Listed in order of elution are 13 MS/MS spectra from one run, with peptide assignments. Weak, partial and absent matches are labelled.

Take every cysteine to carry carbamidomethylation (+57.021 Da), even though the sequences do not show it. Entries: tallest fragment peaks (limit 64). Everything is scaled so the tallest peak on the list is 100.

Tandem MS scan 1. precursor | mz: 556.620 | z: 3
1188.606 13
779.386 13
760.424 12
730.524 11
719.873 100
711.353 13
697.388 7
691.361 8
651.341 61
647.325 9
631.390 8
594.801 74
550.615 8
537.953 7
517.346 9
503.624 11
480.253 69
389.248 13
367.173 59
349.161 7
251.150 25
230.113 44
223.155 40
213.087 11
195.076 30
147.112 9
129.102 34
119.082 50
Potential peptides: {"TQHIGNQEENKK[GG]K": 0.95, "TQHIGNQEENK[GG]KK": 0.05}
Calculated monoisotopic mass: 1666.8387 Da | Observed mass: 1666.838 Da | Order not fixed by the main ion series: T1-Q2, G5-Q7
Peak assignments, assuming the first:
129.102	y1-H2O
147.112	y1
213.087	b2-NH3
223.155	int(HI-CO)
230.113	b2
251.150	int(HI)
349.161	b3-H2O
367.173	b3
389.248	y2
480.253	b4
517.346	y3
550.615	precursor-H2O 3+
594.801	y9 2+
631.390	y4
651.341	y10 2+
711.353	y11-NH3 2+
719.873	y11 2+
760.424	y5
779.386	b7
1188.606	y9

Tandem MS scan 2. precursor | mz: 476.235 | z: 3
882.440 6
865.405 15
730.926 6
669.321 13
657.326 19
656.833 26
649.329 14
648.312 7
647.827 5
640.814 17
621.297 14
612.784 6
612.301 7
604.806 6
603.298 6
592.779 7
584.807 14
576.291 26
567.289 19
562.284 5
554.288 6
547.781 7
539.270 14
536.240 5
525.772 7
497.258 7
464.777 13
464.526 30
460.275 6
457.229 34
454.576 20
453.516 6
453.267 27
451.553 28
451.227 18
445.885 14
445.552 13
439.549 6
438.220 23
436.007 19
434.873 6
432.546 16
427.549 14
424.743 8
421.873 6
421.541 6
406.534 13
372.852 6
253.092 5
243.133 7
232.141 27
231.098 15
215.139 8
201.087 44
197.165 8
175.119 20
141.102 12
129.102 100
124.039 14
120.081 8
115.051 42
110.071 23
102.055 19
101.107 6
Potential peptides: {"KLEENNHK[GG]TEA": 0.60, "anything else": 0.40}
Observed mass: 1425.683 Da
Peak assignments:
101.107	a1
102.055	imm. E
110.071	imm. H
201.087	y2-H2O
554.288	b8 2+
562.284	y4
604.806	b9 2+
669.321	b10 2+
865.405	b7

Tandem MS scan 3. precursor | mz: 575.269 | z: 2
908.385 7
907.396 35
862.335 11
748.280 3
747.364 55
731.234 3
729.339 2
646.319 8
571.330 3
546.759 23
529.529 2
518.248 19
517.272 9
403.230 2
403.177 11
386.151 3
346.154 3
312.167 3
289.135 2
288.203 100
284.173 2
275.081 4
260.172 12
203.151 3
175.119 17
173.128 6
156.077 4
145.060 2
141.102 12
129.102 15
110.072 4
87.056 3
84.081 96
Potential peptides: {"K[GG]CTENDIR": 0.99}
Calculated monoisotopic mass: 1148.5244 Da | Protein: CUGBP Elav-like family member 1 (Celf1, P28659) | Protein positions: 118-125 | Protein's organism: Mus musculus | Observed mass: 1148.523 Da | Order not fixed by the main ion series: none
Peak assignments:
87.056	imm. N
175.119	y1
288.203	y2
386.151	b2-NH3
403.177	b2
403.230	y3
517.272	y4
646.319	y5
747.364	y6
862.335	b6
907.396	y7

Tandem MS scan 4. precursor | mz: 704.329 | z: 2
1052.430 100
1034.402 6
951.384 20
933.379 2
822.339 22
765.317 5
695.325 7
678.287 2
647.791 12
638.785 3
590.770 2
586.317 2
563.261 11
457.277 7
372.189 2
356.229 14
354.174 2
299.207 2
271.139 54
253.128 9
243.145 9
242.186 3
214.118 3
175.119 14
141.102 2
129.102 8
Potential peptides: {"LK[GG]TEGSDLCDR": 0.99}
Calculated monoisotopic mass: 1406.6460 Da | Protein: Dolichyl-diphosphooligosaccharide--protein glycosyltransferase subunit 1 (Rpn1, Q91YQ5) | Protein positions: 538-548 | Protein's organism: Mus musculus | Observed mass: 1406.643 Da | Order not fixed by the main ion series: L8-D10
Peak assignments:
175.119	y1
356.229	b2
457.277	b3
563.261	y4
586.317	b4
638.785	y10-H2O 2+
647.791	y10 2+
678.287	y5
695.325	precursor-H2O 2+
765.317	y6
822.339	y7
933.379	y8-H2O
951.384	y8
1052.430	y9

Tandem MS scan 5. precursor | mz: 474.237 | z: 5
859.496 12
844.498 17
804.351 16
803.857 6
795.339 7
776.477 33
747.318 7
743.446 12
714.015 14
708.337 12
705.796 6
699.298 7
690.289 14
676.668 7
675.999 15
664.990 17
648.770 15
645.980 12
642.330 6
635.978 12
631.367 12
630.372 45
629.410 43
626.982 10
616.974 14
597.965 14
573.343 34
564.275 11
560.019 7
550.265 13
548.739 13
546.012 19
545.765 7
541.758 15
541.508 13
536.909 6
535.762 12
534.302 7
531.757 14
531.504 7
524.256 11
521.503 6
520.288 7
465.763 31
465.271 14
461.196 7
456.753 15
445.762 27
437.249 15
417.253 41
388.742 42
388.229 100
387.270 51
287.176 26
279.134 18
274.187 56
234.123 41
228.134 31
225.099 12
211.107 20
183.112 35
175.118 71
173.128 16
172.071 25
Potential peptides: {"LNFSHGTHEYHAETIK[GG]NVR": 0.99}
Calculated monoisotopic mass: 2366.1516 Da | Protein: Pyruvate kinase PKM (Pkm, P52480) | Protein positions: 74-92 | Protein's organism: Mus musculus | Observed mass: 2366.149 Da | Order not fixed by the main ion series: L1-N2, H5-E13
Peak assignments:
175.118	y1
211.107	b2-NH3
228.134	b2
274.187	y2
388.229	y3
630.372	y4
635.978	y15 3+
664.990	y16 3+
714.015	y17 3+
743.446	y5
803.857	b14-H2O 2+
804.351	b14-NH3 2+
844.498	y6

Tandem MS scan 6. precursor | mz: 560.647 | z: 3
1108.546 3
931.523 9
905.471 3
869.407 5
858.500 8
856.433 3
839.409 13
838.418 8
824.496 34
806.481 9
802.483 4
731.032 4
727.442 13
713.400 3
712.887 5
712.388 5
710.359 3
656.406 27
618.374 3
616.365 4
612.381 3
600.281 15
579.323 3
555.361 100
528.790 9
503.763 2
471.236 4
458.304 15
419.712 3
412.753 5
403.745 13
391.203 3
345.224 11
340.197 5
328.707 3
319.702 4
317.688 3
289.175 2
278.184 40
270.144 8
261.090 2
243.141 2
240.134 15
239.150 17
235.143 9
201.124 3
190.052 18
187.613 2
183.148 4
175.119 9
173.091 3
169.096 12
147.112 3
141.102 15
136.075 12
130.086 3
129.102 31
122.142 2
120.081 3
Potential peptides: {"QKPK[GG]MEPATPLAVR": 0.99}
Calculated monoisotopic mass: 1678.9189 Da | Protein: Rab3 GTPase-activating protein non-catalytic subunit (Rab3gap2, Q8BMG7) | Protein positions: 362-375 | Protein's organism: Mus musculus | Observed mass: 1678.919 Da | Order not fixed by the main ion series: Q1-K2, P3-E6, A12-V13
Peak assignments:
120.081	b2-H2O 2+
169.096	b3-NH3 2+
173.091	int(AT)
175.119	y1
239.150	b2-H2O
240.134	b2-NH3
261.090	int(ME)
270.144	int(PAT)
278.184	y5 2+
319.702	y6-H2O 2+
328.707	y6 2+
340.197	int(PK[GG])
345.224	y3
403.745	y8-H2O 2+
412.753	y8 2+
419.712	b6-H2O 2+
458.304	y4
471.236	int(PK[GG]M)
503.763	b8-H2O 2+
555.361	y5
579.323	b4-NH3
600.281	int(PK[GG]ME)
656.406	y6
710.359	b5-NH3
712.388	y12 2+
712.887	y12 2+ M+1
727.442	y7
806.481	y8-H2O
824.496	y8
838.418	b6-H2O
839.409	b6-NH3
856.433	b6
1108.546	b9-NH3

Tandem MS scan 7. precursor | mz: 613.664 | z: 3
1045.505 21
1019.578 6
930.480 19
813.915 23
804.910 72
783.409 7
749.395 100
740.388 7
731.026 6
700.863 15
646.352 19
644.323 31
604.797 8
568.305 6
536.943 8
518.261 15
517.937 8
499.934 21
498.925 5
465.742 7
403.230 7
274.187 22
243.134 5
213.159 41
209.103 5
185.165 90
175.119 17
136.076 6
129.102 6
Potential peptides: {"VIEPLK[GG]DFHKDEVR": 0.99}
Calculated monoisotopic mass: 1837.9686 Da | Protein: GMP synthase [glutamine-hydrolyzing] (Gmps, Q3THK7) | Protein positions: 407-420 | Protein's organism: Mus musculus | Observed mass: 1837.970 Da | Order not fixed by the main ion series: V1-I2
Peak assignments:
175.119	y1
185.165	a2
213.159	b2
243.134	int(IE)
274.187	y2
403.230	y3
465.742	y7 2+
499.934	y11 3+
518.261	y4
568.305	int(PLK[GG]D)
644.323	y9 2+
646.352	y5
700.863	y10 2+
740.388	y11-H2O 2+
749.395	y11 2+
783.409	y6
804.910	y12-H2O 2+
813.915	y12 2+
930.480	y7
1045.505	y8

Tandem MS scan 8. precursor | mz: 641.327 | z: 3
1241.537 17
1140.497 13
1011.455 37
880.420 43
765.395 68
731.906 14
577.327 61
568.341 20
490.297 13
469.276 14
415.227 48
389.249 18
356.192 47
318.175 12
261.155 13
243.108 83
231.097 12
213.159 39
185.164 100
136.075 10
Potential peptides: {"VINQILTEMDGMSTK[GG]K": 0.98}
Calculated monoisotopic mass: 1920.9649 Da | Protein: Transitional endoplasmic reticulum ATPase (Vcp, Q01853) | Protein positions: 600-615 | Protein's organism: Mus musculus | Observed mass: 1920.959 Da | Order not fixed by the main ion series: V1-I2, N3-I5, G11-M12, K15-K16
Peak assignments:
185.164	a2
213.159	b2
231.097	int(TE)
243.108	int(NQ)
356.192	int(INQ)
389.249	y2
469.276	int(INQI)
490.297	y3
568.341	b5
577.327	y4
765.395	y6
880.420	y7
1011.455	y8
1140.497	y9
1241.537	y10

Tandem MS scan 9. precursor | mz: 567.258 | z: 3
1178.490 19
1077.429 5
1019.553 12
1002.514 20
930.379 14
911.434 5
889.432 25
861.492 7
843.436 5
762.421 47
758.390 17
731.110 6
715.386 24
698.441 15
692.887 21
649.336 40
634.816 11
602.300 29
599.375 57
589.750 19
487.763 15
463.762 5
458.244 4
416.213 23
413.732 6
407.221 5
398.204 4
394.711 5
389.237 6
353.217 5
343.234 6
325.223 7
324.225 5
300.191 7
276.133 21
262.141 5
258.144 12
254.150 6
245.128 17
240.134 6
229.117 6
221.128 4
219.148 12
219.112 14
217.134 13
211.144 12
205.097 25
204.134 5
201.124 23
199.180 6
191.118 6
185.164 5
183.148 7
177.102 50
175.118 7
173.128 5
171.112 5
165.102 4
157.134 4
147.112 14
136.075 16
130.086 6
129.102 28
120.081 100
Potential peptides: {"GFAFVTFDDHDSVDK": 0.95}
Calculated monoisotopic mass: 1698.7526 Da | Observed mass: 1698.752 Da | Order not fixed by the main ion series: G1-F2, F4-V5, D8-V13
Peak assignments:
120.081	imm. F
129.102	y1-H2O
130.086	y1-NH3
147.112	y1
177.102	a2
205.097	b2
262.141	y2
276.133	b3
589.750	y10 2+
930.379	y8
1077.429	y9
1178.490	y10

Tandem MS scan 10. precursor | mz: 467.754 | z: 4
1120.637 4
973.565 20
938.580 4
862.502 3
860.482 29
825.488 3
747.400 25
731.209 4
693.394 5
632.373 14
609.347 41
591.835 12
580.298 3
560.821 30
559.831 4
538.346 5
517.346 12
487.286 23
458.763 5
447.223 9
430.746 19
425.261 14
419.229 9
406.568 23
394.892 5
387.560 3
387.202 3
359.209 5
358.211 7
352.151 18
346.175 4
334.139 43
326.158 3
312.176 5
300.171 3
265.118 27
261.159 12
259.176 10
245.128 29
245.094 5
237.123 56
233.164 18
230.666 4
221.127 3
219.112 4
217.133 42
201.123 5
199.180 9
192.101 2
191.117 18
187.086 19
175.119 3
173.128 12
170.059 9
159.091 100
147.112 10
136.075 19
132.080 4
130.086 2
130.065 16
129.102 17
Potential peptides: {"TYSLWPFLLDDK[GG]KK": 0.55, "TYSLWPFLLDDKK[GG]K": 0.45}
Protein: Phosphatidylinositol-3,5-bisphosphate 3-phosphatase MTMR6 (Mtmr6, Q8VE11) | Protein positions: 454-467 | Protein's organism: Mus musculus | Observed mass: 1866.987 Da
Peak assignments, assuming the first:
129.102	y1-H2O
130.086	y1-NH3
136.075	imm. Y
147.112	y1
159.091	imm. W
173.128	int(SL-CO)
201.123	int(SL)
217.133	int(PF-CO)
233.164	int(FL-CO)
237.123	a2
245.128	int(PF)
259.176	y3 2+
261.159	int(FL)
265.118	b2
300.171	int(LW)
334.139	b3-H2O
352.151	b3
358.211	int(PFL)
387.202	int(SLW)
406.568	y9 3+
430.746	y6 2+
447.223	b4-H2O
487.286	y7 2+
517.346	y3
560.821	y8 2+
609.347	y9 2+
632.373	y4
747.400	y5
860.482	y6
973.565	y7
1120.637	y8

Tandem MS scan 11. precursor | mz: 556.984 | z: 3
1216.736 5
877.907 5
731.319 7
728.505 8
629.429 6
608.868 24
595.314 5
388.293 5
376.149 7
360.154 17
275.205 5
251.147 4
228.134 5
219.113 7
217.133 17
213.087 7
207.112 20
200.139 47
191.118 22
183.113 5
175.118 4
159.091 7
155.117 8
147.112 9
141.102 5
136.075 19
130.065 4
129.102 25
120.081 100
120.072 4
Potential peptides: {"FASFPDYLVIQIKK": 0.95}
Calculated monoisotopic mass: 1667.9287 Da | Protein: Ubiquitin carboxyl-terminal hydrolase 5 (Usp5, P56399) | Protein positions: 562-575 | Protein's organism: Mus musculus | Observed mass: 1667.930 Da | Order not fixed by the main ion series: F1-A2, S3-F4, P5-L8, I10-Q11
Peak assignments:
120.081	imm. F
129.102	y1-H2O
136.075	imm. Y
147.112	y1
191.118	a2
213.087	int(PD)
219.113	b2
275.205	y2
360.154	int(FPD)
376.149	int(PDY)
388.293	y3
608.868	y10 2+
629.429	y5
728.505	y6
1216.736	y10

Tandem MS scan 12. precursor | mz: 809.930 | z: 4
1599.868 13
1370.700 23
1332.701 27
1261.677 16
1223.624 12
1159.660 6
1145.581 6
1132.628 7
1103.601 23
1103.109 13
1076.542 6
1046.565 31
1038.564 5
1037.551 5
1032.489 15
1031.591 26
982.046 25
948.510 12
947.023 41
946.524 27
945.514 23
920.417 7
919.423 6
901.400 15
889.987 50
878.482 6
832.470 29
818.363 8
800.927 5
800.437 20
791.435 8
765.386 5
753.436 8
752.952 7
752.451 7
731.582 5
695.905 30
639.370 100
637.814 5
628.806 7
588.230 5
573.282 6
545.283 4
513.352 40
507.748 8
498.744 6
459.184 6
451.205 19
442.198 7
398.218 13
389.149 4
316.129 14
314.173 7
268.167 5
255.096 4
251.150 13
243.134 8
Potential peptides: {"K[GG]DGSASGTTLLEALDCILPPTRPTDKPLR": 0.90}
Calculated monoisotopic mass: 3235.6871 Da | Protein: Elongation factor 1-alpha 1 (Eef1a1, P10126) | Protein positions: 219-247 | Protein's organism: Mus musculus | Observed mass: 3235.691 Da | Order not fixed by the main ion series: K1-T8, P19-D25, K26-R29
Peak assignments:
243.134	int(LE)
314.173	int(LEA)
389.149	int(LDC)
451.205	b9-H2O 2+
507.748	b10-H2O 2+
513.352	y4
628.806	b12-H2O 2+
637.814	b12 2+
639.370	y11 2+
695.905	y12 2+
752.451	y13 2+
752.952	y13 2+ M+1
818.363	b8
832.470	y14 2+
889.987	y15 2+
901.400	b9-H2O
919.423	b9
946.524	y16 2+
947.023	y16 2+ M+1
982.046	y17 2+
1032.489	b10
1037.551	y18-H2O 2+
1046.565	y18 2+
1103.109	y19 2+
1103.601	y19 2+ M+1
1145.581	b11
1159.660	y20 2+

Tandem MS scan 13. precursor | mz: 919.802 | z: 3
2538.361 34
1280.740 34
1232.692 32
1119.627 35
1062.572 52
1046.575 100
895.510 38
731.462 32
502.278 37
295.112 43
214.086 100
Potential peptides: {"FM[Oxidation]ENQGASSPGILILTTSLSKPFM[Oxidation]R": 0.60, "anything else": 0.40}
Observed mass: 2756.384 Da
Peak assignments:
295.112	b2
502.278	y4-CH4SO
895.510	y16 2+
1046.575	y20 2+
1232.692	y11-CH4SO

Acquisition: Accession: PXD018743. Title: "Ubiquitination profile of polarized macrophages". Origin (species): Mus musculus. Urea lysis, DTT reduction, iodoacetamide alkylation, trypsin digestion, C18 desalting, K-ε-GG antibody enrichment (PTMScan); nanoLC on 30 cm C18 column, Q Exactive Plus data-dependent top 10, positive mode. Recorded for this sample: material: macrophages; treatment: vehicle (PBS); extract: K-ε-GG ubiquitin remnant peptide enrichment. Enzyme: trypsin. Fragmentation was carried out by HCD.